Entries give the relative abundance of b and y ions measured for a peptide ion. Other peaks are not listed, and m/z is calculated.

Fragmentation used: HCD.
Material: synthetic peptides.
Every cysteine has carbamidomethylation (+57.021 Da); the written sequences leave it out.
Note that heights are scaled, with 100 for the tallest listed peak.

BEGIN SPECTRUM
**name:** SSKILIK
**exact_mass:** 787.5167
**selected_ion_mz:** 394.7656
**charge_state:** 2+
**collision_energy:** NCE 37
#1 147.113 (int. 100) [y1]
#2 175.071 (int. 12) [b2]
#3 260.197 (int. 39) [y2]
#4 303.166 (int. 19) [b3]
#5 351.250 (int. 6) [y6 2+]
#6 373.281 (int. 22) [y3]
#7 416.250 (int. 51) [b4]
#8 486.365 (int. 26) [y4]
#9 529.334 (int. 24) [b5]
#10 614.460 (int. 8) [y5]
#11 701.492 (int. 5) [y6]
END SPECTRUM

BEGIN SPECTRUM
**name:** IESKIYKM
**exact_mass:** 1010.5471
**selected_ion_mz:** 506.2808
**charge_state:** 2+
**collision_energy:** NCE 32
#1 150.058 (int. 33) [y1]
#2 243.134 (int. 55) [b2]
#3 278.153 (int. 27) [y2]
#4 330.166 (int. 6) [b3]
#5 385.217 (int. 19) [y6 2+]
#6 431.755 (int. 4) [b7 2+]
#7 441.217 (int. 30) [y3]
#8 449.739 (int. 14) [y7 2+]
#9 458.261 (int. 27) [b4]
#10 554.301 (int. 18) [y4]
#11 571.345 (int. 20) [b5]
#12 682.396 (int. 11) [y5]
#13 769.428 (int. 100) [y6]
#14 898.470 (int. 73) [y7]
END SPECTRUM

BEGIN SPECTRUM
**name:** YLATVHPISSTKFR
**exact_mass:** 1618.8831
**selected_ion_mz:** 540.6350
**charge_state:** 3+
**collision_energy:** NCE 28
#1 175.119 (int. 1) [y1]
#2 277.155 (int. 15) [b2]
#3 319.685 (int. 1) [y5 2+]
#4 322.187 (int. 1) [y2]
#5 348.192 (int. 2) [b3]
#6 448.255 (int. 1) [b8 2+]
#7 450.282 (int. 1) [y3]
#8 468.269 (int. 6) [y8 2+]
#9 535.287 (int. 2) [b10 2+]
#10 536.799 (int. 13) [y9 2+]
#11 548.308 (int. 1) [b5]
#12 551.330 (int. 1) [y4]
#13 586.333 (int. 3) [y10 2+]
#14 636.857 (int. 12) [y11 2+]
#15 638.362 (int. 1) [y5]
#16 672.375 (int. 100) [y12 2+]
#17 685.367 (int. 1) [b6]
#18 725.394 (int. 3) [y6]
#19 728.917 (int. 19) [y13 2+]
#20 838.478 (int. 1) [y7]
#21 935.531 (int. 19) [y8]
#22 1072.590 (int. 1) [y9]
END SPECTRUM

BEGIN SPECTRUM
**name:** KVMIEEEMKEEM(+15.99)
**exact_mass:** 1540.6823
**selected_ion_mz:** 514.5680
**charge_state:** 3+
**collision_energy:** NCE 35
#1 166.053 (int. 100) [y1]
#2 228.171 (int. 7) [b2]
#3 295.096 (int. 4) [y2]
#4 342.141 (int. 6) [y5 2+]
#5 359.211 (int. 21) [b3]
#6 424.138 (int. 3) [y3]
#7 472.295 (int. 31) [b4]
#8 552.233 (int. 24) [y4]
#9 601.338 (int. 20) [b5]
#10 683.274 (int. 23) [y5]
#11 688.825 (int. 3) [b11 2+]
#12 730.380 (int. 13) [b6]
#13 812.316 (int. 9) [y6]
#14 859.423 (int. 5) [b7]
#15 941.359 (int. 4) [y7]
END SPECTRUM

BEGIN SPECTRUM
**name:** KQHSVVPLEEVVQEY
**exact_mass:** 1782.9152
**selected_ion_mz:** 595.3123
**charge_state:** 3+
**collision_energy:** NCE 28
#1 182.081 (int. 79) [y1]
#2 290.664 (int. 2) [b5 2+]
#3 311.124 (int. 13) [y2]
#4 340.198 (int. 16) [b6 2+]
#5 388.724 (int. 3) [b7 2+]
#6 394.220 (int. 1) [b3]
#7 439.182 (int. 5) [y3]
#8 445.266 (int. 5) [b8 2+]
#9 481.252 (int. 4) [b4]
#10 509.788 (int. 11) [b9 2+]
#11 538.251 (int. 1) [y4]
#12 574.309 (int. 84) [b10 2+]
#13 580.320 (int. 7) [b5]
#14 623.843 (int. 100) [b11 2+]
#15 673.377 (int. 47) [b12 2+]
#16 679.389 (int. 36) [b6]
#17 737.407 (int. 36) [b13 2+]
#18 801.928 (int. 30) [b14 2+]
#19 889.525 (int. 2) [b8]
#20 1018.568 (int. 4) [b9]
#21 1105.541 (int. 1) [y9]
#22 1147.611 (int. 8) [b10]
#23 1246.679 (int. 4) [b11]
#24 1345.747 (int. 3) [b12]
END SPECTRUM

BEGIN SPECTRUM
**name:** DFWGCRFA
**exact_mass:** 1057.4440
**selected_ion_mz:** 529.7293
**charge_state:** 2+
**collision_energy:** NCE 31
#1 237.123 (int. 1) [y2]
#2 263.103 (int. 9) [b2]
#3 393.224 (int. 4) [y3]
#4 398.682 (int. 10) [y6 2+]
#5 449.182 (int. 2) [b3]
#6 472.216 (int. 1) [y7 2+]
#7 506.203 (int. 2) [b4]
#8 553.255 (int. 13) [y4]
#9 610.277 (int. 100) [y5]
#10 796.356 (int. 69) [y6]
#11 822.335 (int. 2) [b6]
END SPECTRUM

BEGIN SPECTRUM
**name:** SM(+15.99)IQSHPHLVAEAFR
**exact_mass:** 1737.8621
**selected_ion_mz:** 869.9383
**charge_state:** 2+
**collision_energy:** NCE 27
#1 175.119 (int. 13) [y1]
#2 235.075 (int. 21) [b2]
#3 393.224 (int. 13) [y3]
#4 593.304 (int. 11) [y5]
#5 632.333 (int. 11) [y11 2+]
#6 692.373 (int. 11) [y6]
#7 700.308 (int. 20) [b6]
#8 752.905 (int. 20) [y13 2+]
#9 1039.568 (int. 100) [y9]
#10 1176.627 (int. 15) [y10]
#11 1391.718 (int. 10) [y12]
END SPECTRUM

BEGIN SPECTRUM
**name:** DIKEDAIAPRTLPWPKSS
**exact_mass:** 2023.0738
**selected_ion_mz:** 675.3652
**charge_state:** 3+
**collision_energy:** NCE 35
#1 106.050 (int. 5) [y1]
#2 193.082 (int. 18) [y2]
#3 229.118 (int. 14) [b2]
#4 321.177 (int. 25) [y3]
#5 357.213 (int. 5) [b3]
#6 418.230 (int. 100) [y4]
#7 486.256 (int. 20) [b4]
#8 536.301 (int. 1) [y9 2+]
#9 555.301 (int. 3) [b10 2+]
#10 584.827 (int. 2) [y10 2+]
#11 601.283 (int. 8) [b5]
#12 604.309 (int. 4) [y5]
#13 605.825 (int. 10) [b11 2+]
#14 620.346 (int. 4) [y11 2+]
#15 662.367 (int. 36) [b12 2+]
#16 672.320 (int. 10) [b6]
#17 676.888 (int. 8) [y12 2+]
#18 701.362 (int. 6) [y6]
#19 710.893 (int. 18) [b13 2+]
#20 712.406 (int. 7) [y13 2+]
#21 769.920 (int. 8) [y14 2+]
#22 785.404 (int. 6) [b7]
#23 803.933 (int. 20) [b14 2+]
#24 834.441 (int. 16) [y15 2+]
#25 856.441 (int. 3) [b8]
#26 898.489 (int. 14) [y16 2+]
#27 1168.647 (int. 5) [y10]
#28 1239.684 (int. 4) [y11]
#29 1323.727 (int. 4) [b12]
END SPECTRUM